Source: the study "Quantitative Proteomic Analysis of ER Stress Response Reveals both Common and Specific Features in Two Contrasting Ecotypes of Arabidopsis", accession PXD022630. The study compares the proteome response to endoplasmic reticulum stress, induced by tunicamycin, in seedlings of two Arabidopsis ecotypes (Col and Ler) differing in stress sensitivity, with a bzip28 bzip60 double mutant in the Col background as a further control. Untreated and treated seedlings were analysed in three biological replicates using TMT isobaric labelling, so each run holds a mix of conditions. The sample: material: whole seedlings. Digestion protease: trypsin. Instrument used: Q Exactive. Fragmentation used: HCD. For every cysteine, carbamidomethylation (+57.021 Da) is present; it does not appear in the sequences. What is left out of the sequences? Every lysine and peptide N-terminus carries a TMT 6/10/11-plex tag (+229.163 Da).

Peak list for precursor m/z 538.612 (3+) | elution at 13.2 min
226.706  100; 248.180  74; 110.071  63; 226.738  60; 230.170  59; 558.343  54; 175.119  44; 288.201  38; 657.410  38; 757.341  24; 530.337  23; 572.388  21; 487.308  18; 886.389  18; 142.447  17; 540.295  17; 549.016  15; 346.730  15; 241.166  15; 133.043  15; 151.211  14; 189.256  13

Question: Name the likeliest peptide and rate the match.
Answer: GLSAVAEGCHDLR
Chance of being right: 99%

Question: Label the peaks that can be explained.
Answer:
110.071  H immonium
133.043  C(cam) immonium
175.119  y_1
230.170  tag ion
288.201  y_2
487.308  b_3
540.295  y_4
558.343  b_4
657.410  b_5
757.341  y_6
886.389  y_7

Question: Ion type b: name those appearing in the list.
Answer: b3, b4 and b5.

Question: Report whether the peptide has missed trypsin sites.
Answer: No.

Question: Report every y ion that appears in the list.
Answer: y1, y2, y4, y6 and y7.